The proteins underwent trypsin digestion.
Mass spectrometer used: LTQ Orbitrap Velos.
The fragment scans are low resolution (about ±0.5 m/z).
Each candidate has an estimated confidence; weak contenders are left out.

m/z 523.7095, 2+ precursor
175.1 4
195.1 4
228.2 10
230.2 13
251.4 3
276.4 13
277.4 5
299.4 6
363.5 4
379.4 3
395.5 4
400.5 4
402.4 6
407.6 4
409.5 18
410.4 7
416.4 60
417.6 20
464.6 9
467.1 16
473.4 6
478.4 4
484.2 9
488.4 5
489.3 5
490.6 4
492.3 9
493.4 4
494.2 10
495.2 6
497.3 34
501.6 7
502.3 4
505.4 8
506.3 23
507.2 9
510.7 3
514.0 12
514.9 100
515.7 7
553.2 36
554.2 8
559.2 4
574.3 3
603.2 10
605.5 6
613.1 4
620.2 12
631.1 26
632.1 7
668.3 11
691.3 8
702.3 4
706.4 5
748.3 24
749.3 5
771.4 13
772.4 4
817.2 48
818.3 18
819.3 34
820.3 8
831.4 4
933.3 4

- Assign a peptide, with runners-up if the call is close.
  TQC[Methylthio]DHPSGR
Chance of being right: 0.99
Runners-up: n/a

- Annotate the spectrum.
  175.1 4 y1+
195.1 4 ?
228.2 10 ?
230.2 13 b2+
251.4 3 ?
276.4 13 ?
277.4 5 ?
299.4 6 ?
363.5 4 ?
379.4 3 ?
395.5 4 ?
400.5 4 ?
402.4 6 ?
407.6 4 ?
409.5 18 ?
410.4 7 ?
416.4 60 y4+
417.6 20 ?
464.6 9 ?
467.1 16 ?
473.4 6 ?
478.4 4 ?
484.2 9 ?
488.4 5 ?
489.3 5 ?
490.6 4 ?
492.3 9 ?
493.4 4 ?
494.2 10 b4+
495.2 6 ?
497.3 34 ?
501.6 7 ?
502.3 4 ?
505.4 8 ?
506.3 23 ?
507.2 9 ?
510.7 3 ?
514.0 12 ?
514.9 100 p-H2O++
515.7 7 ?
553.2 36 y5+
554.2 8 y5+ M+1
559.2 4 ?
574.3 3 ?
603.2 10 a5+
605.5 6 ?
613.1 4 b5-H2O+
620.2 12 ?
631.1 26 b5+
632.1 7 b5+ M+1
668.3 11 y6+
691.3 8 ?
702.3 4 ?
706.4 5 ?
748.3 24 ?
749.3 5 ?
771.4 13 ?
772.4 4 ?
817.2 48 y7+
818.3 18 y7+ M+1
819.3 34 ?
820.3 8 ?
831.4 4 ?
933.3 4 ?

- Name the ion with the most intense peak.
  The peak at m/z 514.9 comes from p-H2O++, that is, the whole peptide after loss of water.